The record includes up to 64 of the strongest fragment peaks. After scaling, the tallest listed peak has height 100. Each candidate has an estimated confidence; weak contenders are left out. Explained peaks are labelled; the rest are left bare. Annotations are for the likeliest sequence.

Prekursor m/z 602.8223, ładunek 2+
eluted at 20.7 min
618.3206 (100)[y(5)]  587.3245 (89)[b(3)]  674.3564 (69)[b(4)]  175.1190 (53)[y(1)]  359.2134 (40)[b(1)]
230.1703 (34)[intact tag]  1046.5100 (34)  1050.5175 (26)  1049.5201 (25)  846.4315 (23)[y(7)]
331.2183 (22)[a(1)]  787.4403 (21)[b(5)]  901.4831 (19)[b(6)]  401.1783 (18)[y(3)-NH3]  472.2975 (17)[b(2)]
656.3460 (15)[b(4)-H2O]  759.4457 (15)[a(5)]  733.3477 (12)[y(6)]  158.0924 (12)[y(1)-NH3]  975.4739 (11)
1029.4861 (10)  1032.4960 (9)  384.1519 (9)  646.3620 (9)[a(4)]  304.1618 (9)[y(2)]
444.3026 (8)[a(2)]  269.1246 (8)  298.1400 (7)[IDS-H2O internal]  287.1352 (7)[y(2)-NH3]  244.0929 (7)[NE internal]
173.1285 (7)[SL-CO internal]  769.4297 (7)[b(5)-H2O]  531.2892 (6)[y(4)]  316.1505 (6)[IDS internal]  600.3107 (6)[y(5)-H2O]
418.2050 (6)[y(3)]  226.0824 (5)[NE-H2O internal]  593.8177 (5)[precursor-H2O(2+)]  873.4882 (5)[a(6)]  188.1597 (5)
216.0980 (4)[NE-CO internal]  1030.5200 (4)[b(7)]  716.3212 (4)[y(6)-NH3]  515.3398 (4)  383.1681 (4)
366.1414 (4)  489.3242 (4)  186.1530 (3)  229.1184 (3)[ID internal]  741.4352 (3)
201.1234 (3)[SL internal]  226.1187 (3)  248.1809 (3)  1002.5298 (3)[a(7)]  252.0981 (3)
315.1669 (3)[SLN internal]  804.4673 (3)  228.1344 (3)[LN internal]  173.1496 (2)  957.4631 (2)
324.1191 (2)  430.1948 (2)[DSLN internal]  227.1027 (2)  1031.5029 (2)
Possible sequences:
  (+229.16)-EIDSLNER: 99%
Theoretical neutral mass: 1203.6298 Da
Matched intensity: 79%
Bond coverage: 7 of 7
Protein match: WD repeat-containing protein 37 (Wdr37, A0ABK0LE87)
Organism: Rattus norvegicus
Neutral mass: 1203.630 Da

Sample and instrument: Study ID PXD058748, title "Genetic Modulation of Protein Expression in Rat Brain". The sample was sourced from Rattus norvegicus. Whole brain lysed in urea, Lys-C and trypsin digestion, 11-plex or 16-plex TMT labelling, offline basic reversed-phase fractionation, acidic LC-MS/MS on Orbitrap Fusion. The sample: material: whole brain. For digestion, trypsin was used. Fragmentation was carried out by HCD, with Orbitrap Fusion as the instrument.